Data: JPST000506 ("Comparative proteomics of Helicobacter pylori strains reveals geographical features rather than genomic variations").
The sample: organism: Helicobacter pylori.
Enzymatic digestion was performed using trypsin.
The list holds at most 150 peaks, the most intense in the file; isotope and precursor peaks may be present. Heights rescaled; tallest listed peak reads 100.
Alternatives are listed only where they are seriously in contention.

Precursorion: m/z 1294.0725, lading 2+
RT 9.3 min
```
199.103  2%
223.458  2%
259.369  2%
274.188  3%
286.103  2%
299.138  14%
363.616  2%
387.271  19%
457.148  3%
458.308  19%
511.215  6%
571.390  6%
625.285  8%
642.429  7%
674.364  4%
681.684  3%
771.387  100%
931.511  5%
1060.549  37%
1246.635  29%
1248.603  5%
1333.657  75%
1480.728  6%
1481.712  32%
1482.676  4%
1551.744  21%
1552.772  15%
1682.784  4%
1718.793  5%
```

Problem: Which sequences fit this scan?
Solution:
1) YYSESYNEAFSWEC[+57.0215]EALALVR [firm]

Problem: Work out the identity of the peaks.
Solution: {"274.188": "y2", "299.138": "a2", "387.271": "y3", "458.308": "y4", "571.390": "y5", "642.429": "y6", "931.511": "y8", "1060.549": "y9", "1246.635": "y10", "1333.657": "y11", "1480.728": "y12"}

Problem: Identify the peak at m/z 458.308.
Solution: The ion at m/z 458.308 is y4, corresponding to the last 4 residues (ALVR), charge 1+.

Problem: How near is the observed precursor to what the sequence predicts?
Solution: m/z calculated: 1294.0759. Resulting error: -2.6 ppm.